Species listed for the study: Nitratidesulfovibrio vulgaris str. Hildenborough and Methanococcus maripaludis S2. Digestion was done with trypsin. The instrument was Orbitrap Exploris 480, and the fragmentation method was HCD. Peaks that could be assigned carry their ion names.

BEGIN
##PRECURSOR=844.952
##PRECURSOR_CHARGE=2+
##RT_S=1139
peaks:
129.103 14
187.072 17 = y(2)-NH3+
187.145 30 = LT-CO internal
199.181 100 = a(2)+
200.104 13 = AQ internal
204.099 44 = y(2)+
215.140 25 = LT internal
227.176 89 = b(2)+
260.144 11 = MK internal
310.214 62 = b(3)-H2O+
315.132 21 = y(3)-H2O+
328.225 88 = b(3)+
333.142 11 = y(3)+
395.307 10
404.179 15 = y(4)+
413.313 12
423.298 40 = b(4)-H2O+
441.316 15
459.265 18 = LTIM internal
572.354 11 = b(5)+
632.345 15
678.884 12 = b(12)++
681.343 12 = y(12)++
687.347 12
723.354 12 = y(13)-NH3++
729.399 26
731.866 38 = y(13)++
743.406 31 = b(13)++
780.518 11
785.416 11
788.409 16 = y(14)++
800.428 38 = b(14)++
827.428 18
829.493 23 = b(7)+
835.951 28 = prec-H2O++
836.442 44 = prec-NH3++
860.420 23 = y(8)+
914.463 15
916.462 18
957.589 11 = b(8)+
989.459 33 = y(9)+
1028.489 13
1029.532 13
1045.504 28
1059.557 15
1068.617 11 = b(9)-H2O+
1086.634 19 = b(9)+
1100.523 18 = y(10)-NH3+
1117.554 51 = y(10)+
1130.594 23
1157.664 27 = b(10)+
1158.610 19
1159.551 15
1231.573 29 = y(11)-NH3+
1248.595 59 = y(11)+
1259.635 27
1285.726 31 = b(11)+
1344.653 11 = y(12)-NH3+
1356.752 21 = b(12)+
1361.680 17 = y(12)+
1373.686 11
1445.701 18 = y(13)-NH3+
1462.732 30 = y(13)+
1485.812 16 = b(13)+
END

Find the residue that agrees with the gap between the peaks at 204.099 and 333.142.
With a residue mass of 129.043, glutamate (E) matches the gap of 129.043.

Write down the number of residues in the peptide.
15 residues.

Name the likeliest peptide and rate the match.
ILTIMKEKEAQAENA
Assignment confidence: 99%

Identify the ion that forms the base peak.
m/z 199.181 is a(2)+: the first 2 residues (IL), charge 1+, minus CO.